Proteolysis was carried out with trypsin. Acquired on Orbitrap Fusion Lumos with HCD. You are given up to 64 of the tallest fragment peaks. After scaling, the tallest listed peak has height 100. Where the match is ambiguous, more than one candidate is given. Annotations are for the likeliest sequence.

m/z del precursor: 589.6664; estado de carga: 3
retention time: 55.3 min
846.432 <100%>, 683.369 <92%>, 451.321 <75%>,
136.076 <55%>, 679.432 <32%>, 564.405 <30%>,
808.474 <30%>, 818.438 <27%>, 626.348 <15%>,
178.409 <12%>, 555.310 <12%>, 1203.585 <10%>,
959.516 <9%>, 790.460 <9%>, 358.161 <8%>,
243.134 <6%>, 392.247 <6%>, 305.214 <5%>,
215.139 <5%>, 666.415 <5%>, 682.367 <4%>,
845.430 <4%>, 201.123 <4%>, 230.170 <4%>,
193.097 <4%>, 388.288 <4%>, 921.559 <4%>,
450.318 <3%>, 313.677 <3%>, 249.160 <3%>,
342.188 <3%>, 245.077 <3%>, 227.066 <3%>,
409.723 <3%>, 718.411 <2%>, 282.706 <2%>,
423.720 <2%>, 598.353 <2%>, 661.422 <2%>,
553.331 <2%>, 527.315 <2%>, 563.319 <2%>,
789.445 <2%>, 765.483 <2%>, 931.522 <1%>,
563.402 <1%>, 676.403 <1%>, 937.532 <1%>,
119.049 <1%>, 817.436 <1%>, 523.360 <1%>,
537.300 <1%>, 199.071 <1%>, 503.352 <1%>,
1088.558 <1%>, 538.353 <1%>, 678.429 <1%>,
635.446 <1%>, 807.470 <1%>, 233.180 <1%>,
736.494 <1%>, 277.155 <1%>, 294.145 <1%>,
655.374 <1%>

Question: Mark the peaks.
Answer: 451.321 is y1 +K[+304.2071], 564.405 is y2 +L, 282.706 is y2++, 679.432 is y3 +D, 808.474 is y4 +E, 921.559 is y5 +I, 392.247 is b1 +[+304.2071]-S, 555.310 is b2 +Y, 626.348 is b3 +A, 683.369 is b4 +G, 846.432 is b5 +Y, 959.516 is b6 +I, 1088.558 is b7 +E, 1203.585 is b8 +D, 661.422 is y3-H2O, 790.460 is y4-H2O, 537.300 is b2-H2O, 527.315 is a2, 598.353 is a3, 655.374 is a4, 818.438 is a5, 931.522 is a6, 215.139 is int(IE-CO), 227.066 is int(ED-H2O), 243.134 is int(IE), 245.077 is int(ED), 249.160 is int(YI-CO), 277.155 is int(YI), 358.161 is int(IED), 136.076 is imm Y, 305.214 is whole tag

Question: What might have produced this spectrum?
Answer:
* [+304.2071]-SYAGYIEDLK[+304.2071], almost certain

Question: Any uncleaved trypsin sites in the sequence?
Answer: Missed sites: 0.

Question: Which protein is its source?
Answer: Sodium/potassium-transporting ATPase subunit beta-3 (ATP1B3, P54709), residues 102 to 111.

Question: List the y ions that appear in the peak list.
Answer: y1, y2, y3, y4 and y5.